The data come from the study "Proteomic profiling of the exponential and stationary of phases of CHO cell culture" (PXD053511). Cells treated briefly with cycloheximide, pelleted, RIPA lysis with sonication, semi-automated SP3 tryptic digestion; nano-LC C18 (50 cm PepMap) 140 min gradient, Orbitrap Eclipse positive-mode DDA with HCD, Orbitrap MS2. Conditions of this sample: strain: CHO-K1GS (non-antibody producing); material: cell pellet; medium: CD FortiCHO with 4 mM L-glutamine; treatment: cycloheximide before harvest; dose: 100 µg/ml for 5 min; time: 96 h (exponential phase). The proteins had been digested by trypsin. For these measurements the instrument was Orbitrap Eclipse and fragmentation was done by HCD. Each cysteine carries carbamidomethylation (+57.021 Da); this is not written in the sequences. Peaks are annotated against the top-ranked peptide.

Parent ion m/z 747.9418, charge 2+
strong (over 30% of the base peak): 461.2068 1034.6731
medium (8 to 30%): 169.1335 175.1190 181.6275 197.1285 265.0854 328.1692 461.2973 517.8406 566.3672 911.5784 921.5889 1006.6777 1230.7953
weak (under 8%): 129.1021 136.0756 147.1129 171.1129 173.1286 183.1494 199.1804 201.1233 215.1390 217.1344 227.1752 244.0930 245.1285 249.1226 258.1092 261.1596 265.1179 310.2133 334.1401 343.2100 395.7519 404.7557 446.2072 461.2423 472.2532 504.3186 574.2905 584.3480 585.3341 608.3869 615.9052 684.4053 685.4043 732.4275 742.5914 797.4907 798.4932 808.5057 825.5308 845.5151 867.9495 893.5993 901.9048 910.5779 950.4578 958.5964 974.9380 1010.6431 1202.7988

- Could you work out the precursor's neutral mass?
  Evaluating 2 × (m/z − 1.00728) gives 1493.869 Da.

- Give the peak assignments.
  265.09,y2
461.21,y4
574.29,y5
608.39,b5
808.51,b7
404.76,b7^2
921.59,b8
461.30,b8^2
1034.67,b9
517.84,b9^2
566.37,b10^2
1230.80,b11
615.91,b11^2
395.75,b7-H2O^2
893.60,a8
1006.68,a9
1202.80,a11
169.13,PV-CO internal
173.13,SL-CO internal
197.13,PV internal
199.18,IL-CO internal
201.12,SL internal
227.18,IL internal
310.21,LPV internal
328.17,PVM internal

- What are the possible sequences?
  RPILQSLLLPVMD
Reliability: firm, 99%

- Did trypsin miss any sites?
  The peptide contains none.